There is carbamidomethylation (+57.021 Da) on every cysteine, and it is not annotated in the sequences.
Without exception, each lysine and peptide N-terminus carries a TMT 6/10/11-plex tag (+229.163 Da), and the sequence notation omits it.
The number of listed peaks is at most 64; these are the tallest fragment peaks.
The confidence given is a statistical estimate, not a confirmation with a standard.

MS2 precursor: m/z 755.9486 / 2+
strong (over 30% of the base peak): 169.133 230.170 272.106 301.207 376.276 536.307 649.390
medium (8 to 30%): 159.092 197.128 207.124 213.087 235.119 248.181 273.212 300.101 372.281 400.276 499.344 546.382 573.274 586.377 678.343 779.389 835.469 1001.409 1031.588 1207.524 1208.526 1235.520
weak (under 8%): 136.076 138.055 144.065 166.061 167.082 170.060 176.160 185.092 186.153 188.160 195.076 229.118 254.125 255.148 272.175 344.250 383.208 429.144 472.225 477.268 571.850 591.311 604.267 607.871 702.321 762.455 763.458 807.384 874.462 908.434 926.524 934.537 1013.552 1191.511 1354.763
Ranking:
1. AVVSYSEGLK | 0.99
Mods: only the fixed ones
Formula: C63[13C]8H117N13[15N]2O20
Calculated mass: 1509.8808 Da
Precursor error: +1.2 ppm
Cleavages seen: 7 of 9
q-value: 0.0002
From protein: Tetratricopeptide repeat domain 4 (Ttc4, A0ABK0LB98)
Position in protein: 96-105
Taxon: Rattus norvegicus
Measured neutral mass: 1509.883 Da
Order not fixed by the main ion series: S6-E7, G8-L9
Peak assignments:
136.08: imm Y
230.17: cleaved tag
273.21: a1+
301.21: b1+
372.28: a2+
376.28: y1+
400.28: b2+
499.34: b3+
546.38: y3+
586.38: b4+
762.46: y5+

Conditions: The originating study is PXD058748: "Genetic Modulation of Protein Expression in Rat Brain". The sample originates from Rattus norvegicus. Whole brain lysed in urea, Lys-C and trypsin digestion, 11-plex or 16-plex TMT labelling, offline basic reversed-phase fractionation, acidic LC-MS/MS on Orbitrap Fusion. The sample: material: whole brain. Peptides were produced with trypsin as the protease. Spectra were acquired by HCD fragmentation; the instrument was Orbitrap Fusion.